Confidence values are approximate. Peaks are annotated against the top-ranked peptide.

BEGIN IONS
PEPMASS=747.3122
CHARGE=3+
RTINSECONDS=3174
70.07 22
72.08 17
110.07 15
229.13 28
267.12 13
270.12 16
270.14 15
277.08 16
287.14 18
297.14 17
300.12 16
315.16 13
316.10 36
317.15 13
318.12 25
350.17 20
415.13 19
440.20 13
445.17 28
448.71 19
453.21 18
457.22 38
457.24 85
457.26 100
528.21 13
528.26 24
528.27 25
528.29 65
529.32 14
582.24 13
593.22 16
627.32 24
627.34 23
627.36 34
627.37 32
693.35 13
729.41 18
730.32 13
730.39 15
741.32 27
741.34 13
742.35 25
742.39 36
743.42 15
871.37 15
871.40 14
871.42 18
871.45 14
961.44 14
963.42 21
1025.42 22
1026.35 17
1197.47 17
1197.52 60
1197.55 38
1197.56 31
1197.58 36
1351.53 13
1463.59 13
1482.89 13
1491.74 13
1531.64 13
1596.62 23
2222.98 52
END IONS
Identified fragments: {"70.07": "P immonium", "72.08": "V immonium", "110.07": "H immonium", "229.13": "y(4)^2", "287.14": "a(2)", "297.14": "b(2)-H2O", "315.16": "b(2)", "445.17": "b(3)-NH3", "453.21": "internal ESVH", "457.26": "y(4)", "528.29": "y(5)", "627.36": "y(6)", "741.32": "p-H2O^3", "742.39": "y(7)", "871.42": "y(8)", "963.42": "y(17)^2", "1025.42": "b(8)-H2O", "1197.55": "y(11)", "1351.53": "b(11)-H2O", "1596.62": "b(13)-NH3"}
ID: QWM[Oxidation]ESVHEPNDEDVAPQGR [0.90]
Chemical formula: C93H138N28O35S | Precursor mass error: -20.2 ppm | Explained intensity: 37% | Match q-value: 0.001 | Residues the ladder does not order: Q1-W2, M3-E8, P9-D11, P16-R19

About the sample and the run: Sample conditions: organism: Lactobacillus reuteri; strain: ATCC 23272; material: cell pellet; time: 60 h growth; medium: MRS broth, anaerobic. The peptides result from digestion with trypsin. The instrument used was TripleTOF 5600.